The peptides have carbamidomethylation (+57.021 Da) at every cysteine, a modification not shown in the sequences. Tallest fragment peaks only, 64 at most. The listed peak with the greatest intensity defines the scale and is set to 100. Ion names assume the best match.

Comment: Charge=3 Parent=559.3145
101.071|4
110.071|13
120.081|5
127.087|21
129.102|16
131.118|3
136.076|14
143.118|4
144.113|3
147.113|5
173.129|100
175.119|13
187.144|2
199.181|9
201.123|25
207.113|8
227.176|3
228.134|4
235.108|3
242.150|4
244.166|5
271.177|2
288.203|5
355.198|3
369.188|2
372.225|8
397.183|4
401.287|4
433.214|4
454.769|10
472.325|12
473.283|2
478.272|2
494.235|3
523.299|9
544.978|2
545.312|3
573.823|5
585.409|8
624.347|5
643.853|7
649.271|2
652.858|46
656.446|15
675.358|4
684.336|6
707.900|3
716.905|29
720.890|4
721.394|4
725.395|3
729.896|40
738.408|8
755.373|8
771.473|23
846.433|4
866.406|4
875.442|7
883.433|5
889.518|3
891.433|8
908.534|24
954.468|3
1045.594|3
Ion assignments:
110.071 → imm H
175.119 → y1
271.177 → y2-NH3
288.203 → y2
355.198 → b3-NH3
372.225 → b3
397.183 → int. GTTH
401.287 → y3
454.769 → y8++
472.325 → y4
478.272 → y13+++
523.299 → y9++
573.823 → y10++
585.409 → y5
624.347 → y11++
643.853 → y12-H2O++
652.858 → y12++
656.446 → y6
707.900 → y13-H2O++
716.905 → y13++
771.473 → y7
908.534 → y8
1045.594 → y9
Proposed sequence: [Carbamyl]-SLKGTTHHDALAILR
Match probability: 95%
Mods: carbamylation on the N-terminus
Elemental formula: C72H122N24O22
Theoretical neutral mass: 1674.9166 Da
Mass error: +3.1 ppm
Intensity explained: 41%
Protein match: Pro-interleukin-16 (IL16, Q14005)
Location: 1169-1183
Protein's organism: Homo sapiens

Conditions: organism=Homo sapiens. The sample: clinical group: histologically normal; time: adult; material: CD4+ T cells; extract: SDS-PAGE gel protein fractionation; method: gel fractionation, LTQ Orbitrap Velos; fraction: 35. Proteolytic enzyme: trypsin. Tandem mass spectra were obtained by HCD.